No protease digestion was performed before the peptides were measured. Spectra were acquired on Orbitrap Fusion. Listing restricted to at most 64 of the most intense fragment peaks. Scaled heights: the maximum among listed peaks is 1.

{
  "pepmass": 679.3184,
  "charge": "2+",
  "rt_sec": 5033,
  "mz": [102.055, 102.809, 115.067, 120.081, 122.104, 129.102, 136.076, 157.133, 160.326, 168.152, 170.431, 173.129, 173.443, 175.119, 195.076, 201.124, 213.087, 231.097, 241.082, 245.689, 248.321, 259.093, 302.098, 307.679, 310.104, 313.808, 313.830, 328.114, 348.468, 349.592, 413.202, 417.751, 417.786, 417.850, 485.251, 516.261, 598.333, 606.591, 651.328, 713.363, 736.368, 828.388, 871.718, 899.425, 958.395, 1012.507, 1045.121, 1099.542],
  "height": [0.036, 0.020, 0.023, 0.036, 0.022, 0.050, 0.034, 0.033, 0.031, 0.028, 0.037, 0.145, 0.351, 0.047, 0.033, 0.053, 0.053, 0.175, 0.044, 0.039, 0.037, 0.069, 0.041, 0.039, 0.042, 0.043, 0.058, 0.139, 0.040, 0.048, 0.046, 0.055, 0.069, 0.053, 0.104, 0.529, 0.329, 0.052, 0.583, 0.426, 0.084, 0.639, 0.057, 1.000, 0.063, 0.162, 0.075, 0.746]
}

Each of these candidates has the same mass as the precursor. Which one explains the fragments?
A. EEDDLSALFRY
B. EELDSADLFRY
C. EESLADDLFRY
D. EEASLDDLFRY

C.

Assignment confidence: 99%
Labelled peaks: y3 = 485.251; y4 = 598.333; y5 = 713.363; y6 = 828.388; y7 = 899.425; y8 = 1012.507; y9 = 1099.542; b2 = 259.093; b2-H2O = 241.082; b3-H2O = 328.114; a1 = 102.055; a2 = 231.097; int SL-CO = 173.129; int SL = 201.124; int ADD = 302.098; Imm-F = 120.081; Imm-Y = 136.076